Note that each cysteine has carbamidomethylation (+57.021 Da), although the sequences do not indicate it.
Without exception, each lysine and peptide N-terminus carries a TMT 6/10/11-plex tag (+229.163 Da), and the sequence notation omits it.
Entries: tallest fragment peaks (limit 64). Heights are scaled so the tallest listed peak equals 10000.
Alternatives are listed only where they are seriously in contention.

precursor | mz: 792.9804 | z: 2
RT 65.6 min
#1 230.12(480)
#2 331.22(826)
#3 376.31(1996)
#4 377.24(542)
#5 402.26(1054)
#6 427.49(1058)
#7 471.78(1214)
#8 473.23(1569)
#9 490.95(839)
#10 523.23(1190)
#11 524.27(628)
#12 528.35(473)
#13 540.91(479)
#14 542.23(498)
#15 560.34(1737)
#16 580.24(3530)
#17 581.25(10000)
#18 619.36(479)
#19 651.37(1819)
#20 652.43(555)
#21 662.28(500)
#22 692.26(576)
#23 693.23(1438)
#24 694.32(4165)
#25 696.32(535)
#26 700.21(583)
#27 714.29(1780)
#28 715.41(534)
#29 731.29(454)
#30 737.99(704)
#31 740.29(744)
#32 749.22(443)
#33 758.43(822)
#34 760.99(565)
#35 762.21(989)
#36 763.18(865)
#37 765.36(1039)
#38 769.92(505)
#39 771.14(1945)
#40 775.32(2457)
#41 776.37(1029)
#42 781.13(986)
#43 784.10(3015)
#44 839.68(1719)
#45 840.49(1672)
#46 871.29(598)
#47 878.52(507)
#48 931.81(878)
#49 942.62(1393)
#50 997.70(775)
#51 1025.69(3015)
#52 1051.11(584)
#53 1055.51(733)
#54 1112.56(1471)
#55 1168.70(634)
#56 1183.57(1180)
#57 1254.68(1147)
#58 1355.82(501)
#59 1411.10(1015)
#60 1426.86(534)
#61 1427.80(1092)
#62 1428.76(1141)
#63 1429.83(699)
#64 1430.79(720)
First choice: TAASPTIALLLER
Posterior probability: 99%
Modifications: only the fixed ones
Formula: C68[13C]4H126N17[15N]O21
Theoretical neutral mass: 1583.9449 Da
Precursor error: +0.8 ppm
Backbone bonds with an ion: 9 of 12
Protein's organism: Homo sapiens
Order not fixed by the main ion series: P5-T6, L11-R13
Peak assignments: 331.22 (b1); 402.26 (b2); 473.23 (b3); 542.23 (b4-H2O); 560.34 (b4); 696.32 (y6-H2O); 714.29 (y6); 715.41 (y6 iso1); 740.29 (b6-H2O); 758.43 (b6); 784.10 (precursor-H2O 2+); 871.29 (b7); 942.62 (b8); 1025.69 (y9); 1055.51 (b9); 1112.56 (y10); 1168.70 (b10); 1183.57 (y11); 1254.68 (y12)

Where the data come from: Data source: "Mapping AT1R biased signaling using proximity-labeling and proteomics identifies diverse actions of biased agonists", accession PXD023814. Species of origin: Homo sapiens. Sample details: material: cells (streptavidin-enriched proximity-labeled proteins); genotype: doxycycline-inducible AT1R-APEX overexpression; extract: biotin-streptavidin enrichment; method: TMT multiplexed labeling, Orbitrap. For digestion, trypsin was used. Fragmentation was done with CID. Low-resolution MS/MS; allow 0.5 m/z on fragment masses.